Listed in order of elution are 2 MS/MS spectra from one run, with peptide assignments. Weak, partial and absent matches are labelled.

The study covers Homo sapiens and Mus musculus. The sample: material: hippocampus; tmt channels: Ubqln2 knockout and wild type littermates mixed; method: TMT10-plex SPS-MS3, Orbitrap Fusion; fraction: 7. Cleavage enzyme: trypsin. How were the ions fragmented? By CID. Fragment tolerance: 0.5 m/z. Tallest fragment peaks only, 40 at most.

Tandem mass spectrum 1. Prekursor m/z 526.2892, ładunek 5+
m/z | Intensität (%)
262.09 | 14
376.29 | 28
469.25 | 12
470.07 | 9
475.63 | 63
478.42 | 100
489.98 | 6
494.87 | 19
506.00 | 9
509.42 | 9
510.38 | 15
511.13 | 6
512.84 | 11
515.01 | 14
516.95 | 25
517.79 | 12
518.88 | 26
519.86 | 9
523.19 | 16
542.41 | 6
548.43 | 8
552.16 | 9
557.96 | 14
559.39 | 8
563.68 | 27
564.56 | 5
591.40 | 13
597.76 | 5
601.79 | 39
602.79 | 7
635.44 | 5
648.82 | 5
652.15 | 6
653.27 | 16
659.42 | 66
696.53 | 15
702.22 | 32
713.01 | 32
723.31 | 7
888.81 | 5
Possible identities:
  [TMT6plex]-VPDGK[TMT6plex]PENEFAFNAEFK[TMT6plex] picked at isotope +1 (firm)
Chemical formula: C113[13C]12H187N24[15N]3O34
Annotation: [(376.29, "y1"), (601.79, "y8(2+)"), (478.42, "b5(2+)"), (591.40, "b7(2+)"), (713.01, "b9(2+)"), (635.44, "y3-NH3"), (523.19, "y2 or b3-H2O")]

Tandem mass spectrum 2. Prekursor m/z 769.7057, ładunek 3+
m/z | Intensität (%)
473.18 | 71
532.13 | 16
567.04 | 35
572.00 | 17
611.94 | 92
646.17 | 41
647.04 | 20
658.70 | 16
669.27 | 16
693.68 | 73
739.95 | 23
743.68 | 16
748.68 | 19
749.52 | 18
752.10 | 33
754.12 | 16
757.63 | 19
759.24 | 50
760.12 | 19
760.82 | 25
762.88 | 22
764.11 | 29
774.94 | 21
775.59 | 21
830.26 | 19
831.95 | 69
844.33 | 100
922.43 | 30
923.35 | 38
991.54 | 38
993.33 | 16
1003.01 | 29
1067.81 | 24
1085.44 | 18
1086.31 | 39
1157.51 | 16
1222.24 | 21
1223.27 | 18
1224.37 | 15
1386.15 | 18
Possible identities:
  [TMT6plex]-EYQLN[Deamidated]DSAAYYLNDLER (tentative)
  [TMT6plex]-EYQ[Deamidated]LNDSAAYYLNDLER (tentative)
Positional isomers that this scan does not fully resolve.
Annotation, assuming the first: [(532.13, "y4"), (646.17, "y5"), (759.24, "y6"), (922.43, "y7"), (1085.44, "y8"), (993.33, "b6"), (611.94, "b9(2+)"), (693.68, "b10(2+)"), (774.94, "b11(2+)"), (647.04, "y5 M+1"), (760.12, "y6 M+1")]